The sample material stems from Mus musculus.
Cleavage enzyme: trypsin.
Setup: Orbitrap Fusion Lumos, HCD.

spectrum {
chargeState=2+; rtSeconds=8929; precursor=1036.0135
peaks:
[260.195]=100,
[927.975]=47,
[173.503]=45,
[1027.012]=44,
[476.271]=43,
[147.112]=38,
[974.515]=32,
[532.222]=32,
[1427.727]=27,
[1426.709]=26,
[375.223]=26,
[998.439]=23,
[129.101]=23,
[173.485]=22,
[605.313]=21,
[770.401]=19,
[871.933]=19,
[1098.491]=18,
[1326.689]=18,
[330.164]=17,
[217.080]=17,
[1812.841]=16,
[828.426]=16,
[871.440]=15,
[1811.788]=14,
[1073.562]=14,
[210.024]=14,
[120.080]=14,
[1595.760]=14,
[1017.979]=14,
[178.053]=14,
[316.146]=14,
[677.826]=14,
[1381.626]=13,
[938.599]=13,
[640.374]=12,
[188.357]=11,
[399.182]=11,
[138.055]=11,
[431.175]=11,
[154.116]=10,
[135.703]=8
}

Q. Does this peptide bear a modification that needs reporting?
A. Modifications to report: none.

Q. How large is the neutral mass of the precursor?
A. 2070.012 Da, where the mass equals 2 times (m/z − 1.00728).

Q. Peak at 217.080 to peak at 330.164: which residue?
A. Gap: 113.084 | Match: leucine or isoleucine (L/I) | Residue mass: 113.084

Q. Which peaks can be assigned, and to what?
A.
m/z 147.112: y1
m/z 260.195: y2
m/z 375.223: y3
m/z 476.271: y4
m/z 605.313: y5
m/z 974.515: y8
m/z 1073.562: y9
m/z 1426.709: y12
m/z 770.401: y13^2+
m/z 871.440: y15^2+
m/z 927.975: y16^2+
m/z 217.080: b2
m/z 330.164: b3
m/z 532.222: b5
m/z 998.439: b9
m/z 1595.760: b14
m/z 129.101: y1-H2O
m/z 399.182: b4-H2O
m/z 1027.012: p-H2O^2+
m/z 431.175: int(DLSD)

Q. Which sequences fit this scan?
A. TDLSDLTDHVQQLETDLK - 0.99

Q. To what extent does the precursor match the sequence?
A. The error is +0.4 ppm, given a calculated m/z of 1036.0131.

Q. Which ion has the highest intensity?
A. m/z 260.195 is assigned as y2, that is, the last 2 residues (LK), charge 1+.

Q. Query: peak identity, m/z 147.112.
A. What appears at m/z 147.112 is y1, namely the last residue (K), charge 1+.

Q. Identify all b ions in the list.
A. b2, b3, b5, b9 and b14.